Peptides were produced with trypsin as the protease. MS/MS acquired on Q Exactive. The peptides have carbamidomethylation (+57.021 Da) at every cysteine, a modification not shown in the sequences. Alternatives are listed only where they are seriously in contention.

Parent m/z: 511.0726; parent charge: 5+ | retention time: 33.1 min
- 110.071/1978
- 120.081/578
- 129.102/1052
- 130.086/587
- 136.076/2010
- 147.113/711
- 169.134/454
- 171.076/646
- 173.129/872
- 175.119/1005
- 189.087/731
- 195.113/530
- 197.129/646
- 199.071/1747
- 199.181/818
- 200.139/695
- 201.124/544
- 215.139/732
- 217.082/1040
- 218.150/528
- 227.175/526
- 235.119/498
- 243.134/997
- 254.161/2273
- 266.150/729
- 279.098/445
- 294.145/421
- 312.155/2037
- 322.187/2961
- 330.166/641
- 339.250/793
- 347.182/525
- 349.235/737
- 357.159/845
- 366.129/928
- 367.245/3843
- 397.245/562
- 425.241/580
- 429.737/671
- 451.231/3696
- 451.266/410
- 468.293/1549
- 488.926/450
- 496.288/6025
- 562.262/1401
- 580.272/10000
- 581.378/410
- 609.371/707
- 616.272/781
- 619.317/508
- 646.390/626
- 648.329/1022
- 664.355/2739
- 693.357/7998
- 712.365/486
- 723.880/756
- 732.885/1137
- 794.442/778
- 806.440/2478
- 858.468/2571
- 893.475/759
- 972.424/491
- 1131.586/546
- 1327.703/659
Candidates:
1) RPIELSDYIHPVCLPDKQTAAK (99%)
Modified residues: only the fixed ones
Elemental formula: C113H183N31O34S
Calculated monoisotopic mass: 2550.3264 Da
Mass error: +0.1 ppm
Intensity explained: 44%
Bond coverage: 12 of 21
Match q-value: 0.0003
Protein: Prothrombin (F2, P00735)
Organism: Bos taurus
Order not fixed by the main ion series: R1-P2, D7-I9, P11-V12, C13-L14, P15-D16, K17-A20
Annotated peaks:
110.071,Imm-H
129.102,y(1)-H2O
130.086,y(1)-NH3
136.076,Imm-Y
147.113,y(1)
175.119,b(3)-H2O^2
200.139,y(2)-H2O
201.124,y(2)-NH3
218.150,y(2)
254.161,b(2)
339.250,a(3)
349.235,b(3)-H2O
357.159,internal-PVC
366.129,internal-SDY
367.245,b(3)
429.737,y(8)^2
468.293,a(4)
488.926,y(13)^3
496.288,b(4)
581.378,a(5)
609.371,b(5)
619.317,y(16)^3
646.390,y(6)
648.329,y(17)^3
664.355,y(12)^2
723.880,y(13)-H2O^2
732.885,y(13)^2
858.468,y(8)
1131.586,y(10)
1327.703,y(12)
Probably co-isolated: ESLLEEFR (2+), giving b(2) 217.082, y(2) 322.187, b(3) 330.166, y(3) 451.231, y(4) 580.272, y(5) 693.357, y(6) 806.440, y(7) 893.475